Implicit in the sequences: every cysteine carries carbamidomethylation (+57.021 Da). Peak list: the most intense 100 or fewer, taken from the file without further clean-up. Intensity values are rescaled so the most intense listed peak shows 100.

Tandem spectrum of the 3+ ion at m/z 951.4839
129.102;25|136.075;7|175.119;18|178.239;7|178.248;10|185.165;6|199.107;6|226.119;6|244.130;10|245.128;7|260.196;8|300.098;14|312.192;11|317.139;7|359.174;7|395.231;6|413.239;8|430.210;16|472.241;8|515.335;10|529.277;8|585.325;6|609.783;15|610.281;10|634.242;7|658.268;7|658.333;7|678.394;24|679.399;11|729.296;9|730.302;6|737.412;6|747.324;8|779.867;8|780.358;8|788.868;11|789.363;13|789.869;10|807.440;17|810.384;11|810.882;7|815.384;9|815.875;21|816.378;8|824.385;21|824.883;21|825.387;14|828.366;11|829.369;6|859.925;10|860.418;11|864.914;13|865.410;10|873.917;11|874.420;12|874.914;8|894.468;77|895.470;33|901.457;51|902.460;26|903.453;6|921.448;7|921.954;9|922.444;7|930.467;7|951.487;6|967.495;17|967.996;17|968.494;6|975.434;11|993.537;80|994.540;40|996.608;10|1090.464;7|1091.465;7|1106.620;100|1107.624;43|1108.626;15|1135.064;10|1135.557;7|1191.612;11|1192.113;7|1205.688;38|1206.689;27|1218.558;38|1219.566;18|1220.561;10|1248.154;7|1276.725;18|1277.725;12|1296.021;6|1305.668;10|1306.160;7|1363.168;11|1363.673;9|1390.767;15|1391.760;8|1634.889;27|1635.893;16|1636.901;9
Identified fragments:
175.119	y1 +R
515.335	y5
678.394	y6 +Y
807.440	y7 +E
894.468	y8 +S
993.537	y9 +V
1106.620	y10 +I
1205.688	y11 +V
1276.725	y12 +A
1390.767	y13 +N
1634.889	y15 +PF
244.130	b2 +KD
472.241	b4 +DL
585.325	b5 +I
901.457	b7 +CR
1218.558	b9 +W[Oxidation]D
609.783	b9++
788.868	b12++ +PFN
824.385	b13++ +A
873.917	b14++ +V
930.467	b15++ +I
967.495	y17-H2O++
226.119	b2-H2O
779.867	b12-H2O++
780.358	b12-NH3++
815.384	b13-H2O++
815.875	b13-NH3++
864.914	b14-H2O++
921.448	b15-H2O++
921.954	b15-NH3++
951.487	p+++
245.128	internal-PF
317.139	internal-CR
359.174	internal-PFN
430.210	internal-PFNA
529.277	internal-PFNAV
634.242	internal-CRW[Oxidation]D
136.075	immonium Y
610.281	b9++ iso1
679.399	y6 iso1
789.363	b12++ iso1
789.869	b12++ iso2
816.378	b13-NH3++ iso1
824.883	b13++ iso1
825.387	b13++ iso2
865.410	b14-H2O++ iso1
874.420	b14++ iso1
874.914	b14++ iso2
895.470	y8 iso1
902.460	b7 iso1
967.996	y17-H2O++ iso1
968.494	y17-H2O++ iso2
994.540	y9 iso1
1107.624	y10 iso1
1108.626	y10 iso2
1206.689	y11 iso1
1219.566	b9 iso1
1220.561	b9 iso2
1277.725	y12 iso1
1391.760	y13 iso1
1635.893	y15 iso1
1636.901	y15 iso2
Peptide: KDDLICRW[Oxidation]DPFNAVIVSEYAGVLR
Confidence in the match: 70%
Precursor neutral mass: 2851.430 Da

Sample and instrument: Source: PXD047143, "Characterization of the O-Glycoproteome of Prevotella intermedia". The biological material was derived from Prevotella intermedia ATCC 25611 = DSM 20706. The protease used was trypsin. Instrument used: Orbitrap Fusion Lumos. Fragmentation used: HCD.